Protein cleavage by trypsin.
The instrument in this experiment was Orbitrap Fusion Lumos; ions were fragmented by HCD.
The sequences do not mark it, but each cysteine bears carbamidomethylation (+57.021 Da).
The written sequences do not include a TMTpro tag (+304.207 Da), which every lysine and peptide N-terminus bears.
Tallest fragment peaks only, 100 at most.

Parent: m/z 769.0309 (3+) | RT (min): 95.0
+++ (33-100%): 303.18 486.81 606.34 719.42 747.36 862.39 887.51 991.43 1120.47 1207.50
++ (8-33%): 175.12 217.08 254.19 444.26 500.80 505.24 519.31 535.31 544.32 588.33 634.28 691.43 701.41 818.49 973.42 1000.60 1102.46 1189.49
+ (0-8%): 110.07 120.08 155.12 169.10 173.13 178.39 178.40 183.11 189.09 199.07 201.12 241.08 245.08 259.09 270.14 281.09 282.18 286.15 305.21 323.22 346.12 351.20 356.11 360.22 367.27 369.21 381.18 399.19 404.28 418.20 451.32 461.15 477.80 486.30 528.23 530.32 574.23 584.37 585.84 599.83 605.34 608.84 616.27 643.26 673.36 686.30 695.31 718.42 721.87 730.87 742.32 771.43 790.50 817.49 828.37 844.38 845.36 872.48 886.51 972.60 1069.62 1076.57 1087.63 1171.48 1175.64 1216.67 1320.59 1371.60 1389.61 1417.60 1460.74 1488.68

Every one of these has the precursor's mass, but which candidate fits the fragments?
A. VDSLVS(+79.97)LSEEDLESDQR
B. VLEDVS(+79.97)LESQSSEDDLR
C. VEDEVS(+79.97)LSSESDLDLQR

A.

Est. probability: 0.99
Ion assignments: 173.13 is int(SL-CO), 175.12 is y1, 183.11 is int(SL-H2O), 189.09 is int(SE-CO), 199.07 is int(SE-H2O), 201.12 is int(SL), 217.08 is int(SE), 241.08 is int(EE-H2O), 245.08 is int(ED), 259.09 is int(EE), 281.09 is int(S(+79.97)L), 286.15 is y2-NH3, 303.18 is y2, 305.21 is tag ion, 346.12 is int(SEE), 404.28 is b1, 418.20 is y3, 461.15 is int(SEED), 505.24 is y4, 519.31 is b2, 588.33 is b3-H2O, 606.34 is b3, 616.27 is y5-H2O, 634.28 is y5, 691.43 is a4, 695.31 is y12-H3PO4^2, 701.41 is b4-H2O, 719.42 is b4, 747.36 is y6, 790.50 is a5, 818.49 is b5, 844.38 is y7-H2O, 845.36 is y7-NH3, 862.39 is y7, 887.51 is b6-H3PO4, 973.42 is y8-H2O, 991.43 is y8, 1000.60 is b7-H3PO4, 1087.63 is b8-H3PO4, 1102.46 is y9-H2O, 1120.47 is y9, 1189.49 is y10-H2O, 1207.50 is y10, 1216.67 is b9-H3PO4, 1320.59 is y11, 1389.61 is y12-H3PO4, 1460.74 is b11-H3PO4, 1488.68 is y13-H3PO4